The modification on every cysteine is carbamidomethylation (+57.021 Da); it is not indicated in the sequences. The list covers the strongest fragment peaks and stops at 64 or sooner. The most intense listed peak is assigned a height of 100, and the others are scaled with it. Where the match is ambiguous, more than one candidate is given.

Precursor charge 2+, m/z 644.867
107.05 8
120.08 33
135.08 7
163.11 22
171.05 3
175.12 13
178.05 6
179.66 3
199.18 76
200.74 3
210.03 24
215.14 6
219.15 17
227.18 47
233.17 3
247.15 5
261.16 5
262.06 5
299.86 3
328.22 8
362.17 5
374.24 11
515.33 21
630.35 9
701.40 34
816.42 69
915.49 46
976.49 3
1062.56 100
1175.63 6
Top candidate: IIFVDADQIVR - confident, 99%
Calculated mass: 1287.7187 Da
Matched intensity: 82%
Protein: UDP-glucose:glycoprotein glucosyltransferase 2 (UGGT2, Q9NYU1)
Location: 1329-1339
Neutral mass: 1287.719 Da
Order not fixed by the main ion series: Q8-V10
Interpreted peaks: 175.12: y1; 515.33: y4; 630.35: y5; 701.40: y6; 816.42: y7; 915.49: y8; 1062.56: y9; 227.18: b2; 374.24: b3; 199.18: a2; 219.15: internal-FV-CO; 233.17: internal-IF-CO; 247.15: internal-FV; 261.16: internal-IF; 362.17: internal-FVD; 120.08: imm F

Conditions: Digestion: trypsin. The instrument was Q Exactive, and the fragmentation method was HCD.